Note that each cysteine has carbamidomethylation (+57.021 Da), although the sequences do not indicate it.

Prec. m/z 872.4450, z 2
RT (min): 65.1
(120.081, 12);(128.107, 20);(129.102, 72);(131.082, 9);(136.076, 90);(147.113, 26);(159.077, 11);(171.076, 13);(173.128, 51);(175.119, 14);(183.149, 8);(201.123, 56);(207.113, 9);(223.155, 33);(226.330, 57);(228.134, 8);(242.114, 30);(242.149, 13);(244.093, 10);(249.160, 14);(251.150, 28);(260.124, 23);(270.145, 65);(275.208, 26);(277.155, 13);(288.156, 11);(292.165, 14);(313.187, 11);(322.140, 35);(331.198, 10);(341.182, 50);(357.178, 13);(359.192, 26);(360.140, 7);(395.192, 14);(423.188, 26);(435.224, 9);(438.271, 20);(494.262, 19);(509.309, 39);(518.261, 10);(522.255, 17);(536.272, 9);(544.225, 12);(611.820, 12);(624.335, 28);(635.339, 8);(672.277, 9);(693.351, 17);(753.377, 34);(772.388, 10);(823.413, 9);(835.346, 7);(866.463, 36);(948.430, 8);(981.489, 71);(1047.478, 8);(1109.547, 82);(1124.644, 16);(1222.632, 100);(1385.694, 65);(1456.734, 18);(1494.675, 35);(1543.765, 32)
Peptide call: VTSAYLQDIEDAYKK
Assignment confidence: secure, 99%
Mods: none
Chemical formula: C78H122N18O27
Monoisotopic mass: 1742.8727 Da
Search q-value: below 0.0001
Residues the ladder does not order: V1-T2
Fragment matches: 147.113 [y1+] | 275.208 [y2+] | 438.271 [y3+] | 509.309 [y4+] | 624.335 [y5+] | 753.377 [y6+] | 866.463 [y7+] | 981.489 [y8+] | 1109.547 [y9+] | 1222.632 [y10+] | 611.820 [y10++] | 1385.694 [y11+] | 693.351 [y11++] | 1456.734 [y12+] | 1543.765 [y13+] | 772.388 [y13++] | 201.123 [b2+] | 288.156 [b3+] | 359.192 [b4+] | 522.255 [b5+] | 635.339 [b6+] | 129.102 [y1-H2O+] | 270.145 [b3-H2O+] | 341.182 [b4-H2O+] | 173.128 [a2+] | 331.198 [a4+] | 494.262 [a5+] | 131.082 [int SA-CO] | 159.077 [int SA] | 242.114 [int TSA-H2O] | 242.149 [int LQ] | 244.093 [int QD] | 249.160 [int YL-CO] | 260.124 [int TSA] | 277.155 [int YL] | 292.165 [int YK] | 322.140 [int SAY] | 357.178 [int LQD] | 423.188 [int TSAY] | 435.224 [int SAYL] | 136.076 [Y immonium]

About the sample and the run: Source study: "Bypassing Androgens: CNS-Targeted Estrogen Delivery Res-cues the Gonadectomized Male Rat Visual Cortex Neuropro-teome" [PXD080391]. The sample was sourced from Rattus norvegicus. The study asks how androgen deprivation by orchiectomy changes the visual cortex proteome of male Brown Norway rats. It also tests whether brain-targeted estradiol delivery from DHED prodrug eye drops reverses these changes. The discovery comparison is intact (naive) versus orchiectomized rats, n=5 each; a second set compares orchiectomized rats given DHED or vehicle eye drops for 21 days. Conditions of this sample: strain: Brown Norway; material: visual cortex. Enzymatic digestion was performed using trypsin. Which instrument? Orbitrap Exploris 480.